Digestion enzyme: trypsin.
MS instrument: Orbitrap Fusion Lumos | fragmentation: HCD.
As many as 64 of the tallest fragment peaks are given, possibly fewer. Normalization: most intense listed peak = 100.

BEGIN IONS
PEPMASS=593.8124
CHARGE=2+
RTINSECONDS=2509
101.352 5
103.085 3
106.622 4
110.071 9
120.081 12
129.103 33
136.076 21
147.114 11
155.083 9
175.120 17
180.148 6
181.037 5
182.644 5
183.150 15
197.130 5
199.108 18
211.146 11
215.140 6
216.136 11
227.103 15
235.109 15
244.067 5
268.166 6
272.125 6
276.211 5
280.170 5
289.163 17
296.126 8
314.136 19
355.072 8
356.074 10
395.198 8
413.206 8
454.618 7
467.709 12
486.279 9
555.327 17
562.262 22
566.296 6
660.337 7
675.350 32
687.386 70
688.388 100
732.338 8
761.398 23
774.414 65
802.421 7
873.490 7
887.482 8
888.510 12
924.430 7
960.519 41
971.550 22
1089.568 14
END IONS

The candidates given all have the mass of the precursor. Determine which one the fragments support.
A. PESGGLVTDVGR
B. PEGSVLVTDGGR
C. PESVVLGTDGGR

Best fit: C
How many b and y ions match? 6 for A, 5 for B and 11 for C.

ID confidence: confident, 99%
What each peak is:
  175.120 y1
  199.108 a2
  227.103 b2
  289.163 y3
  296.126 b3-H2O
  314.136 b3
  395.198 b4-H2O
  413.206 b4
  562.262 y6
  675.350 y7
  774.414 y8
  873.490 y9
  960.519 y10
  1089.568 y11